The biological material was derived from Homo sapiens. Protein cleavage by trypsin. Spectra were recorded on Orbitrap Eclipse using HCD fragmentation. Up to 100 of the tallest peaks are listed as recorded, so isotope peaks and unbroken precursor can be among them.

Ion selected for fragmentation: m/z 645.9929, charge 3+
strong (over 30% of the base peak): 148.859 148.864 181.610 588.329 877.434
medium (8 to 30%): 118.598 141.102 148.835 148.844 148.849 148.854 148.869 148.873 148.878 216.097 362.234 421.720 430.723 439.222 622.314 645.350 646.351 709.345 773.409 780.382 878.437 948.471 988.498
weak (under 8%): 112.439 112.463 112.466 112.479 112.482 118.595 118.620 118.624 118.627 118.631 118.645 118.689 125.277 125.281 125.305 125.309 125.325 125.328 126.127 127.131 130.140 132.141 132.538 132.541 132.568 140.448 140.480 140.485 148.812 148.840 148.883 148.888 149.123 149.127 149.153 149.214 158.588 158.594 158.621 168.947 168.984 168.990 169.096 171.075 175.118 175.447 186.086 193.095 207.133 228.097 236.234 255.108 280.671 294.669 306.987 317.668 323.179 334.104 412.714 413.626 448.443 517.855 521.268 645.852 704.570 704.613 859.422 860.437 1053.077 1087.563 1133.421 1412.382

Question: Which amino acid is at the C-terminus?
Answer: It is arginine (R).

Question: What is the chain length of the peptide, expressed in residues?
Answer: Residue count: 17.

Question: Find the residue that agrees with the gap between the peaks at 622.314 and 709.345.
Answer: The interval measures 87.031 and matches serine (S), residue mass 87.032.

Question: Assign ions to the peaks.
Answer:
- 126.127: tag reporter
- 127.131: tag reporter
- 130.140: tag reporter
- 132.141: tag reporter
- 175.118: y_1
- 362.234: b_1
- 439.222: y_9²⁺
- 521.268: y_5
- 588.329: b_3
- 622.314: y_6
- 709.345: y_7
- 773.409: b_5
- 780.382: y_8
- 859.422: y_9-H2O
- 860.437: b_6
- 877.434: y_9
- 878.437: y_9 iso1
- 948.471: y_10
- 988.498: b_7

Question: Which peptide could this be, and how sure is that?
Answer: [+304.2071]-GPEGQSQAPASTSASTR - 99%

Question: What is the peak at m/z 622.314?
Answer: The ion observed at m/z 622.314 is y_6. It represents the last 6 residues (TSASTR), charge 1+.